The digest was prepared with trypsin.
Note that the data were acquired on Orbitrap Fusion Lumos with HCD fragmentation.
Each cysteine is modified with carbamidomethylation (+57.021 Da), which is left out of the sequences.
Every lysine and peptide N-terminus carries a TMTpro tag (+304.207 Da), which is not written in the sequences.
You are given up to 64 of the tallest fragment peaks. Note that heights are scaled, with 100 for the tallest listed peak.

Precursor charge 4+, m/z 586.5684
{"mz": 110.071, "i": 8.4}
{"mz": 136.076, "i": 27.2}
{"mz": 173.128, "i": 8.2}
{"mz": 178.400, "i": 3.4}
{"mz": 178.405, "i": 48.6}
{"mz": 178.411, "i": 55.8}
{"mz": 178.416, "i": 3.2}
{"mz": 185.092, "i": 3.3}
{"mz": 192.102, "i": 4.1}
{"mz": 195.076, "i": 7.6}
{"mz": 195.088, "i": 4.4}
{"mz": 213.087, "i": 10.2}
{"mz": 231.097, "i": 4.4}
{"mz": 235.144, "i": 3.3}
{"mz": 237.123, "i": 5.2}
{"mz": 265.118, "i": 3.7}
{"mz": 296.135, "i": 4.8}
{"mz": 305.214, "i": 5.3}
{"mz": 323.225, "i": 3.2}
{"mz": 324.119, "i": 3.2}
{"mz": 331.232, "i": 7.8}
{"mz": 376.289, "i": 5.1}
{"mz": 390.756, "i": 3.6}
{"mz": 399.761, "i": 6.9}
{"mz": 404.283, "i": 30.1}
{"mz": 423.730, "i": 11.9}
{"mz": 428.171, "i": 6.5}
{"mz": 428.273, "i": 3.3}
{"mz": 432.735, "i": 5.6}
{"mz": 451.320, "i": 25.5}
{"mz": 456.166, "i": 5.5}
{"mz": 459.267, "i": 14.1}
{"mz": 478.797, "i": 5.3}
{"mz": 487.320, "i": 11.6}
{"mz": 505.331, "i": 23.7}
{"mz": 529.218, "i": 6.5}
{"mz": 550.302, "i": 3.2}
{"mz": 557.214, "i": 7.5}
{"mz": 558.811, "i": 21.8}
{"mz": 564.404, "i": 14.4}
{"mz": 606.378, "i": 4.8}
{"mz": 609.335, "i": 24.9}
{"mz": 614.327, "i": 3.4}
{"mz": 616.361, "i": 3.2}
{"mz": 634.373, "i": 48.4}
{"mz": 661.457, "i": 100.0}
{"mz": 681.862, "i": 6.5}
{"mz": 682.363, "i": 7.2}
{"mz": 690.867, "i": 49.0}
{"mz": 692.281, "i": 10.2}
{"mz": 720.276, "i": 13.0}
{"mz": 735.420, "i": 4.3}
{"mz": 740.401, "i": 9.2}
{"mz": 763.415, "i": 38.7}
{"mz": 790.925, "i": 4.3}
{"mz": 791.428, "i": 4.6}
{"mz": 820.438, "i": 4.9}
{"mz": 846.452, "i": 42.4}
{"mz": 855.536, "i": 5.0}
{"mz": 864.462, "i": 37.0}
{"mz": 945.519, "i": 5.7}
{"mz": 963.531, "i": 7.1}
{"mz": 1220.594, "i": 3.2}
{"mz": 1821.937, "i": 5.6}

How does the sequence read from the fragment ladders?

Precursor (4+) at m/z 586.5684: neutral mass 2342.244 Da.

The y ladder begins at 19.018 (water plus a proton) and is read from the C-terminus:
y1 451.320: +432.302 = K(+304.21)
y2 564.404: +113.084 = L/I
y3 661.457: +97.053 = P
y5 855.536: +194.079 = a gap, perhaps G + H
From the final y ion to the whole peptide (MH+): 1487.72 = a stretch that the mass alone does not identify

b ions: N-terminus first, starting mass one proton (1.007):
b1 404.283: +403.276 = V with the terminal +304.21
b2 505.331: +101.048 = T
b3 634.373: +129.042 = E
b4 763.415: +129.042 = E
b5 864.462: +101.047 = T
b6 963.531: +99.069 = V

b 963.531 plus y 855.536 differs from the neutral mass plus two protons by 525.19 = a stretch that the mass alone does not identify

So far the sequence reads VTEETV<gap 525.19><gap 194.079>PLK, with masses in place of the unread parts. L = Leu or Ile.

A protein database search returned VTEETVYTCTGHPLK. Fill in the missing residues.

- YTC(+57.02)T: calculated 525.189, observed 525.19
- GH: calculated 194.080, observed 194.079
Its calculated mass is 2342.244 Da, and the precursor gives 2342.244.

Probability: 99%
Peak assignments: {"110.071": "Imm-H", "136.076": "Imm-Y", "195.088": "int. GH", "213.087": "int. TE-H2O", "231.097": "int. TE", "237.123": "int. YT-CO", "265.118": "int. YT", "296.135": "int. TGH", "305.214": "intact tag", "331.232": "y3++", "376.289": "a1+", "399.761": "y4++", "404.283": "b1+", "428.273": "y5++", "451.320": "y1+", "456.166": "int. CTGH", "478.797": "y6++", "487.320": "b2-H2O+", "505.331": "b2+", "550.302": "y7-NH3++", "558.811": "y7++", "564.404": "y2+", "606.378": "a3+", "609.335": "y8++", "616.361": "b3-H2O+", "634.373": "b3+", "661.457": "y3+", "681.862": "y9-H2O++", "682.363": "y9-H2O++ isotope", "690.867": "y9++", "735.420": "a4+", "740.401": "y10++", "763.415": "b4+", "790.925": "y11++", "791.428": "y11++ isotope", "846.452": "b5-H2O+", "855.536": "y5+", "864.462": "b5+", "945.519": "b6-H2O+", "963.531": "b6+"}